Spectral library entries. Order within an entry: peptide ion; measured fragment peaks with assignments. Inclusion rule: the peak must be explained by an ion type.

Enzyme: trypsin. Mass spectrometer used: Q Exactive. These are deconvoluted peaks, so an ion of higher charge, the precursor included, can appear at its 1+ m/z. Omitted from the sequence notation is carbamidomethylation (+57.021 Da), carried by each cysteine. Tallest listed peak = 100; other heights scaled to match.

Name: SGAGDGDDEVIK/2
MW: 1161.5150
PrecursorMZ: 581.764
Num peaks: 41
101.071 11 internal GA-28
117.066 23 a2
127.050 4 b2-18
129.066 21 internal GA
129.102 15 y1-18
130.086 15 y1-17
145.061 100 b2
147.113 31 y1
173.055 6 internal GD
186.087 2 internal GAG
198.087 6 b3-18
216.098 21 b3
229.118 3 internal EV
242.185 2 y2-18
244.092 6 internal AGD
245.076 7 internal DE
245.125 2 a4
255.109 3 b4-18
260.197 20 y2
273.119 4 b4
288.082 4 internal DGD
301.115 3 internal GAGD
344.144 5 internal DEV
345.104 2 internal GDGD
359.264 7 y3
360.102 2 internal DDE
370.135 2 b5-18
388.146 3 b5
403.108 2 internal DGDD
417.124 4 internal GDDE
488.306 8 y4
529.240 2 y11-18^2
603.332 13 y5
657.211 2 b8-18
718.359 7 y6
775.381 35 y7
786.250 3 b9-18
890.412 16 y8
929.417 4 y9-18
947.429 46 y9
1018.471 5 y10
ID confidence: 99%

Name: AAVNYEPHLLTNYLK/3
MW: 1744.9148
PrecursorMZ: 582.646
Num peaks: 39
110.071 16 imm H
115.086 55 a2
129.102 17 y1-18
130.086 15 y1-17
136.075 60 imm Y
143.081 46 b2
143.118 22 internal AV-28
147.112 24 y1
171.112 5 internal AV
186.123 4 internal VN-28
207.123 6 internal PH-28
214.118 29 internal VN
216.098 3 internal TN
235.118 38 internal PH
242.149 5 b3
250.118 37 internal NY-28
260.196 9 y2
265.117 7 internal YE-28
278.112 20 internal NY
285.155 5 internal AVN
293.113 7 internal YE
348.199 4 internal PHL
377.181 4 internal VNY
407.155 10 internal NYE
423.260 4 y3
461.286 2 internal PHLL
492.242 2 internal LTNY
537.297 5 y4
638.351 16 y5
676.376 4 internal PHLLTN
695.871 4 y11^2
744.374 3 y12-17^2
751.430 16 y6
802.425 2 y13^2
864.512 25 y7
1001.573 26 y8
1098.626 100 y9
1209.651 15 y10-18
1504.764 13 y12
ID confidence: 99%

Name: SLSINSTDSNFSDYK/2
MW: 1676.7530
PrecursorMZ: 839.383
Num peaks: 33
120.080 4 imm F
129.102 26 y1-18
130.086 5 y1-17
136.075 7 imm Y
147.112 10 y1
173.128 100 a2
174.087 3 internal NS-28
183.112 5 b2-18
184.070 2 internal NS-18
189.086 1 internal ST
201.122 53 b2
202.081 8 internal NS
203.065 2 internal DS
228.133 3 internal IN
260.159 2 a3
270.143 48 b3-18
288.154 27 b3
292.163 2 y2-18
297.154 2 internal SIN-18
310.175 19 y2
315.165 6 internal SIN
383.226 8 b4-18
418.155 2 internal NSTD
425.201 5 y3
464.176 1 internal DSNF
512.231 11 y4
659.299 6 y5
773.344 5 y6
860.371 12 y7
975.399 10 y8
1076.444 11 y9
1163.477 13 y10
1277.520 16 y11
ID confidence: 99%